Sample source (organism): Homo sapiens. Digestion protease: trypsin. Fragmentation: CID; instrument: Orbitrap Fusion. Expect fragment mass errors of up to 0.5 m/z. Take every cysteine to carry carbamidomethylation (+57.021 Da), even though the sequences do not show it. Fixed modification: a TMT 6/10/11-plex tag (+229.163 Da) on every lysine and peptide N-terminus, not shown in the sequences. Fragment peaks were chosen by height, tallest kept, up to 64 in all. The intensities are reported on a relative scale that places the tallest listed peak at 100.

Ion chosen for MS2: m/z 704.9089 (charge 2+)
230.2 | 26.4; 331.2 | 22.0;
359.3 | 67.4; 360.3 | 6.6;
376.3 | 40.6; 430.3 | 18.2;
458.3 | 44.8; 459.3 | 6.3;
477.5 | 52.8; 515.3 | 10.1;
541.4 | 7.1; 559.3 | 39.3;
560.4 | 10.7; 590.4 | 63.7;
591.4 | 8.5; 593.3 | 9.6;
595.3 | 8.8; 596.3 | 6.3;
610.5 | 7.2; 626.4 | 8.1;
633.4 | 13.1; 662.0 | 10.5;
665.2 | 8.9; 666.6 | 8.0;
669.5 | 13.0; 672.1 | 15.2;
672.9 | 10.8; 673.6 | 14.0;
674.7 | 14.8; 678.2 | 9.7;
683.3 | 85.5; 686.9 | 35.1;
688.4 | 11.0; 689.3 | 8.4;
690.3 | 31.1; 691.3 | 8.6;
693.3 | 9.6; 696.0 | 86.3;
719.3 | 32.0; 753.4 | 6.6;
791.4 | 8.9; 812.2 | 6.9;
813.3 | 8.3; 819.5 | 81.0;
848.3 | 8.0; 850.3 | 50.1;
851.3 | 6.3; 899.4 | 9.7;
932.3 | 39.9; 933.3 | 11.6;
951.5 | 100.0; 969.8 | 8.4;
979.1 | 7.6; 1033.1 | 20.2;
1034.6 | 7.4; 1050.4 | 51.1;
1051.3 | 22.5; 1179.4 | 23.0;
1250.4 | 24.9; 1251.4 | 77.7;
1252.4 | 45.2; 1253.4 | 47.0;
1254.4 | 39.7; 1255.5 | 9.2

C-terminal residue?
Lysine, K.

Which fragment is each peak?
331.2 (a_1), 359.3 (b_1), 376.3 (y_1), 430.3 (a_2), 458.3 (b_2), 477.5 (y_2), 541.4 (b_3-H2O), 559.3 (b_3), 560.4 (b_3 13C), 590.4 (y_3), 591.4 (y_3 13C), 690.3 (b_4), 691.3 (b_4 13C), 696.0 (parent-H2O++), 719.3 (y_4), 791.4 (a_5), 819.5 (b_5), 850.3 (y_5), 851.3 (y_5 13C), 932.3 (b_6), 933.3 (b_6 13C), 951.5 (y_6), 1050.4 (y_7), 1051.3 (y_7 13C)

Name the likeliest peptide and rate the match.
EVTMELTK
Conf.: 99%

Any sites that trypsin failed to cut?
None.

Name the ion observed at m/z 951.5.
Identity of m/z 951.5: y_6 - the last 6 residues (TMELTK), charge 1+.